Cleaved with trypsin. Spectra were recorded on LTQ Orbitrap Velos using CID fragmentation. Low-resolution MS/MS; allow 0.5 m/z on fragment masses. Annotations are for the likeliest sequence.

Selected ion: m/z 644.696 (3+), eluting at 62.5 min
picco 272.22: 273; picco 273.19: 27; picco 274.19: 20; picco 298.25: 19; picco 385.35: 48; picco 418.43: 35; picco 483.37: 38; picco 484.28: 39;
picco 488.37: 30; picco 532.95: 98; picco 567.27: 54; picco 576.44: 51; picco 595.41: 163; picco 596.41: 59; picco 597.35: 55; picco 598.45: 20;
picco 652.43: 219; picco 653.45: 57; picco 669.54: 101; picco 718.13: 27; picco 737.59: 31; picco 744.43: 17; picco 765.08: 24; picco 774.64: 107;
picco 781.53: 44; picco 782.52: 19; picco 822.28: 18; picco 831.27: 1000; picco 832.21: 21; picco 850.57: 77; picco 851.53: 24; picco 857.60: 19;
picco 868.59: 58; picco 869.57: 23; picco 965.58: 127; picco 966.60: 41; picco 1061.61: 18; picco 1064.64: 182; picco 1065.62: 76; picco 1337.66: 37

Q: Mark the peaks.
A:
y2 272.22
y3 385.35
b1 418.43
b6 2+ 483.37
y9 2+ 484.28
b7 2+ or y10-H2O 2+ 532.95
b8 2+ 576.44
y5 595.41
y5 iso1 596.41
y6 652.43
y6 iso1 653.45
b10 2+ 669.54
b11 2+ 718.13
b4 737.59
b12 2+ 774.64
y7 781.53
y7 iso1 782.52
b13 2+ 831.27
b5 850.57
y8 868.59
y8 iso1 869.57
b6 965.58
b6 iso1 966.60
b7 1064.64
b10 1337.66

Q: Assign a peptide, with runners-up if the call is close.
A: (+304.21)-IGDFIDVSEGPLIPR
Confidence in the match: secure, 99%